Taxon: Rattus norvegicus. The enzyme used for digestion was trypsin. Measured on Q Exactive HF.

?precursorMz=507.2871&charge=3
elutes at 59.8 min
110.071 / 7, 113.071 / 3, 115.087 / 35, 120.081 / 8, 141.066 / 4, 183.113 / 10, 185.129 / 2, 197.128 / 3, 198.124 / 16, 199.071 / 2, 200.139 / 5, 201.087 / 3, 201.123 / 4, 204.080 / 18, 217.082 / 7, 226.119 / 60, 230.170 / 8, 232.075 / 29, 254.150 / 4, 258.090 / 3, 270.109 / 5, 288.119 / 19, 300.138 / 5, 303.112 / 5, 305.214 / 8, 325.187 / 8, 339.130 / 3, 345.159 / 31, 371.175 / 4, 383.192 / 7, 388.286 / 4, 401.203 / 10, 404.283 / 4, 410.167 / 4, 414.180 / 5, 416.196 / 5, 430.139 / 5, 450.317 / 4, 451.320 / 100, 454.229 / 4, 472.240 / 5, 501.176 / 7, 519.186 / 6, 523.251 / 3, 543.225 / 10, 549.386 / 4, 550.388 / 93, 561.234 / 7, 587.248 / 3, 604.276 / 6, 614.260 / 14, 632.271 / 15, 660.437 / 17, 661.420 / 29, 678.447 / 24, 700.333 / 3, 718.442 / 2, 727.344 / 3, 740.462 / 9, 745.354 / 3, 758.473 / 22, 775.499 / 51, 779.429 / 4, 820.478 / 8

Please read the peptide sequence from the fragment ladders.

Taking the precursor at m/z 507.2871 with its charge of 3+, we get a neutral mass of 1518.839 Da.

y series | from C-terminus | start H2O + H+ (19.018):
y1 451.320: +432.302 = K(+304.21)
y2 550.388: +99.068 = V
y3 678.447: +128.059 = Q
y4 775.499: +97.052 = P
From the last y ion to the whole peptide (MH+): 744.35 = a gap (residues unknown)

b ladder, starting at 1.007 for a proton, read from the N-terminus:
b2 232.075: +231.068 = possibly A + C(+57.02) (order not shown)
b3 345.159: +113.084 = L/I
b5 561.234: +216.075 = possibly D + T, or E + S (order not shown)
b6 632.271: +71.037 = A
b7 745.354: +113.083 = L/I

These singly charged ions give only part of the sequence: [231.068 Da]L[216.075 Da]ALPQVK(tmtpro). L stands for leucine or isoleucine, which have the same mass.

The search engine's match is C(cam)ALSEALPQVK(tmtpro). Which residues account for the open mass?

231.068: C(cam)A, 231.068 by calculation
216.075: SE, 216.075 by calculation
Its calculated mass is 1518.840 Da, and the precursor gives 1518.839.

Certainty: 99%
Interpreted peaks: internal-LS-H2O at 183.113, internal-AL at 185.129, internal-PQ-CO at 198.124, internal-SE-H2O at 199.071, internal-EA at 201.087, internal-LS at 201.123, a2 at 204.080, internal-SE at 217.082, internal-PQ at 226.119, b2 at 232.075, internal-SEA-H2O at 270.109, internal-SEA at 288.119, cleaved tag at 305.214, internal-PQV at 325.187, b3 at 345.159, internal-ALSE at 401.203, b4-H2O at 414.180, y1 at 451.320, b5-H2O at 543.225, y2 at 550.388, b5 at 561.234, a6 at 604.276, b6-H2O at 614.260, b6 at 632.271, y3-H2O at 660.437, y3-NH3 at 661.420, y3 at 678.447, b7-H2O at 727.344, b7 at 745.354, y4-NH3 at 758.473, y4 at 775.499